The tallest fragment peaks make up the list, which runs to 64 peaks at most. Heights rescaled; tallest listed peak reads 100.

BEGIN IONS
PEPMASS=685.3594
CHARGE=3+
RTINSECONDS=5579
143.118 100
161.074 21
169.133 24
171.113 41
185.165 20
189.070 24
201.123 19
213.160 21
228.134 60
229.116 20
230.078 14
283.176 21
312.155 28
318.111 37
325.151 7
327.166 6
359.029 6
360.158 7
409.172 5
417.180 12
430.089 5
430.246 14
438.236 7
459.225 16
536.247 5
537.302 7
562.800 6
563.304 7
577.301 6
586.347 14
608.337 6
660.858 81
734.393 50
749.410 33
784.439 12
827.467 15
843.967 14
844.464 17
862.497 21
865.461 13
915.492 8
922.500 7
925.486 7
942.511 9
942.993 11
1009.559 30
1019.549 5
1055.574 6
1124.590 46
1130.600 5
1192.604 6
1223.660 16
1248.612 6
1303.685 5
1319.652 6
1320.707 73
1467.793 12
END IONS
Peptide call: GLGMEVFPVDFIYRPWK
Estimated confidence: very strong
Elemental formula: C100H144N22O23S
Calculated monoisotopic mass: 2053.0495 Da
Intensity explained: 69%
Bonds covered: 11 of 16
Protein: CCR4-NOT transcription complex subunit 1 (Cnot1, Q6ZQ08)
Organism: Mus musculus
Neutral mass: 2053.056 Da
Annotation:
y3 430.246
y4 586.347
y5 749.410
y6 862.497
y7 1009.559
y8 1124.590
y8^2 562.800
y9 1223.660
y10 1320.707
y10^2 660.858
y11 1467.793
y11^2 734.393
b2 171.113
b3 228.134
y10-NH3 1303.685
a2 143.118
int. GM-CO 161.074
int. GM 189.070
int. PVD 312.155
int. GME 318.111
int. MEV 360.158
int. GMEV 417.180
int. FPVD 459.225
y8^2 M+1 563.304

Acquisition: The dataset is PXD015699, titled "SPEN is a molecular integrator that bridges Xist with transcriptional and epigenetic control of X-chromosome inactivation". Organism of origin: Mus musculus. Protease: trypsin. Measured on Q Exactive HF-X (HCD).